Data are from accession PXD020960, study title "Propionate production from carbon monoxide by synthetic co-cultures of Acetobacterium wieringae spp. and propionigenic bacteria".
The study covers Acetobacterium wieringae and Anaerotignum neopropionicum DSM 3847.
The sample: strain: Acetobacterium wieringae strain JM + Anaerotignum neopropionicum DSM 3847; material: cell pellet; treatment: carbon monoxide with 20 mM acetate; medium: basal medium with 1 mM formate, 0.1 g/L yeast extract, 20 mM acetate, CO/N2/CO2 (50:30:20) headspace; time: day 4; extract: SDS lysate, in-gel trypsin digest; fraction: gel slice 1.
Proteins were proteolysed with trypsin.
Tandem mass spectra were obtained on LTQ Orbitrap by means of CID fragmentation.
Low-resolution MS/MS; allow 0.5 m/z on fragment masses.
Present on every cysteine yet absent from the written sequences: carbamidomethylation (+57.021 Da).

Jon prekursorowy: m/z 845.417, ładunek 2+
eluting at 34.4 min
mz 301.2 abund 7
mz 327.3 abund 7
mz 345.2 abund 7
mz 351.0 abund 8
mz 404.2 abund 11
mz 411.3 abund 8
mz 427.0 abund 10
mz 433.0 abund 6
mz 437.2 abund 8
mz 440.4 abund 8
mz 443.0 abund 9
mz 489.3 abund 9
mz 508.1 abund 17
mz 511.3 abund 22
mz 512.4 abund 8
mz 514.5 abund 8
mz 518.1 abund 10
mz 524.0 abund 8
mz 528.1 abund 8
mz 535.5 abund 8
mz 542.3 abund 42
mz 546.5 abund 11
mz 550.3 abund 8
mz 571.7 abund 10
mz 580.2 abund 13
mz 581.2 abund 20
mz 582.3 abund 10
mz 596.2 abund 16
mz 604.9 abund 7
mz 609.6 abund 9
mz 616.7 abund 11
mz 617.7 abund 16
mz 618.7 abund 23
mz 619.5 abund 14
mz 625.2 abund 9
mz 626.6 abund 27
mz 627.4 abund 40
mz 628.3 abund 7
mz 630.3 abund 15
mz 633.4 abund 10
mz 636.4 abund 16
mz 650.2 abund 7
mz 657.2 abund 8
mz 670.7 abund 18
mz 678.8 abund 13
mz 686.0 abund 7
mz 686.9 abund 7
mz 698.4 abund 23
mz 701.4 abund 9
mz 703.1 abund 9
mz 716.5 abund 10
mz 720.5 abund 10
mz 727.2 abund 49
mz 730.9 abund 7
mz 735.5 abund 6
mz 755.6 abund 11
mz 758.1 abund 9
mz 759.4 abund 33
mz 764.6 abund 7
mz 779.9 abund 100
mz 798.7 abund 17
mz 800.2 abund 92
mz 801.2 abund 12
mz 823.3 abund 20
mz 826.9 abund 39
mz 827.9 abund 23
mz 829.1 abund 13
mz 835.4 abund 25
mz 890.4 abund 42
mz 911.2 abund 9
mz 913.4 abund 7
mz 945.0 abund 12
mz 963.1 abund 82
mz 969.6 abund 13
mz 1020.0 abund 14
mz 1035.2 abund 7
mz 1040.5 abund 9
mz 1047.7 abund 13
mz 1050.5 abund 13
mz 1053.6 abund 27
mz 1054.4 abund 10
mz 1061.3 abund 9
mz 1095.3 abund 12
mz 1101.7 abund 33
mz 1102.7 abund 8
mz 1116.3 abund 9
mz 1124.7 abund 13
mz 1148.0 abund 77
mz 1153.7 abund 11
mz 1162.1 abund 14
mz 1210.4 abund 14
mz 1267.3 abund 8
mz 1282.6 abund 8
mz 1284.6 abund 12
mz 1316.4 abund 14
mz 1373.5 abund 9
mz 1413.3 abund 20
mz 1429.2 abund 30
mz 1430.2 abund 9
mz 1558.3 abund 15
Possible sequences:
1. IYECAYYGKPALEI, 0.99
Modified residues: only the fixed ones
Elemental formula: C79H116N16O23S
Calculated mass: 1688.8120 Da
Backbone bonds with an ion: 6 of 13
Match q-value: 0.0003
Organism: Acetobacterium wieringae
Peak labels: y5 at 542.3; y7 at 727.2; y8 at 890.4; y9 at 1053.6; y11 at 1284.6; b6 at 800.2; b7 at 963.1; b11 at 1316.4; y5-18 at 524.0; y9-18 at 1035.2; b13^2+ or y13-18^2+ at 779.9; b6 iso1 at 801.2; y9 iso1 at 1054.4